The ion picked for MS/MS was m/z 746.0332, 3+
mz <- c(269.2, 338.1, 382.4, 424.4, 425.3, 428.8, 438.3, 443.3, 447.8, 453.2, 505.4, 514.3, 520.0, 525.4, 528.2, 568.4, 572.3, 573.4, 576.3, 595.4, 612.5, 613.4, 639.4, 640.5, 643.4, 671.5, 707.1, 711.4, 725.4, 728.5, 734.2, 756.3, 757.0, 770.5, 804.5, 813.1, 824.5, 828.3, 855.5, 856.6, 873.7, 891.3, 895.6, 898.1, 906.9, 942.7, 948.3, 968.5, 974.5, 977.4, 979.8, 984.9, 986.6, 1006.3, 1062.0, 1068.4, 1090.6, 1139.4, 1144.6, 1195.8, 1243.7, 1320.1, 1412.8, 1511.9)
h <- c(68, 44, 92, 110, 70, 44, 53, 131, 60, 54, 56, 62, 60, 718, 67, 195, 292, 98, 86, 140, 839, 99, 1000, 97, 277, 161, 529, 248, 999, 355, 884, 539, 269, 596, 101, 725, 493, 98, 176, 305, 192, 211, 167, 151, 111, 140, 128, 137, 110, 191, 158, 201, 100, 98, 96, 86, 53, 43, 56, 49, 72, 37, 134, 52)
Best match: (+26)-LELWAMPTEDEAVISTYNK
Posterior probability: 0.85
Other possibilities: nothing close
Modified residues: an acetaldehyde adduct on the N-terminus; Precursor mass error: +0.4 ppm; Backbone bonds with an ion: 12 of 18; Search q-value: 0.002; From protein: Protein/nucleic acid deglycase HchA (hchA, A6QEK3); Organism: Staphylococcus aureus; Measured neutral mass: 2235.078 Da; Residues whose order the peaks leave open: L1-E2, P7-T8, E9-E11, Y17-K19
Marked peaks:
269.2 → b(2)
382.4 → b(3)
424.4 → y(3)
525.4 → y(4)
568.4 → b(4)
595.4 → y(5)-NH3
612.5 → y(5)
613.4 → y(5) isotope
639.4 → b(5)
640.5 → b(5) isotope
671.5 → b(11)++
707.1 → b(12)++
725.4 → y(6)
734.2 → y(13)++
756.3 → b(13)++
770.5 → b(6)
813.1 → b(14)++
824.5 → y(7)
856.6 → b(15)++
895.6 → y(8)
898.1 → b(16)-H2O++
906.9 → b(16)++
968.5 → b(8)
979.8 → b(17)-H2O++
984.9 → y(17)++
1412.8 → b(12)
1511.9 → b(13)

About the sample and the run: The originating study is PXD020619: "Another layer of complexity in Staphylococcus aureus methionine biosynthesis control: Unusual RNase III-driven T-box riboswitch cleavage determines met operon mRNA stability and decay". Taxon: Staphylococcus aureus subsp. aureus str. Newman. Sample conditions: strain: Newman; material: cells; medium: chemically defined medium without methionine; treatment: methionine addition after methionine deprivation; dose: 10 mM methionine. The digest was prepared with trypsin. Fragment masses are of low resolution, good to about 0.5 m/z.